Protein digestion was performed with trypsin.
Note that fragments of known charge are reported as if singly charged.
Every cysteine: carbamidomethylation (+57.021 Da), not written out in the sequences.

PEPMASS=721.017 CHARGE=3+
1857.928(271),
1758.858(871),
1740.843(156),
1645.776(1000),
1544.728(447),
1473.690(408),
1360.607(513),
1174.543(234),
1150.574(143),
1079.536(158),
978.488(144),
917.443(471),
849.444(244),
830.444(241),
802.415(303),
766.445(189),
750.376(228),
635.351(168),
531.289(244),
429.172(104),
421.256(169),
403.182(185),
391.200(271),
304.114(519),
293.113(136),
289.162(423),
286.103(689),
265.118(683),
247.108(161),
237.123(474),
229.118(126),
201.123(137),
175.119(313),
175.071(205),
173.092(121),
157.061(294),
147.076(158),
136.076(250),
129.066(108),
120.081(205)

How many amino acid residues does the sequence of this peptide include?
20 residues in total.

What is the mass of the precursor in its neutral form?
With 1.00728 as the proton mass, (m/z − 1.00728) × 3 = 2160.029 Da.

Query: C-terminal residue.
Arginine, i.e. R.

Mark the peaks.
{"175.119": "y1", "289.162": "y2", "531.289": "y4", "802.415": "y6", "917.443": "y7", "1174.543": "y10", "1360.607": "y12", "1473.690": "y13", "1544.728": "y14", "1645.776": "y15", "1758.858": "y16", "1857.928": "y17", "175.071": "b2", "304.114": "b3", "403.182": "b4", "1740.843": "y16-H2O", "157.061": "b2-H2O", "286.103": "b3-H2O", "147.076": "a2", "173.092": "internal-TA", "201.123": "internal-EV-CO", "229.118": "internal-EV"}

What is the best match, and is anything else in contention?
SSEVLTALGEAADDRDLENR, probability 99%

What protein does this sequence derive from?
U5 small nuclear ribonucleoprotein 200 kDa helicase (LOC118278594, A0A9R0F426, Spodoptera frugiperda), residues 296 to 315.

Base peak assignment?
m/z 1645.776 is due to y15, that is, the last 15 residues (TALGEAADDRDLENR), charge 1+.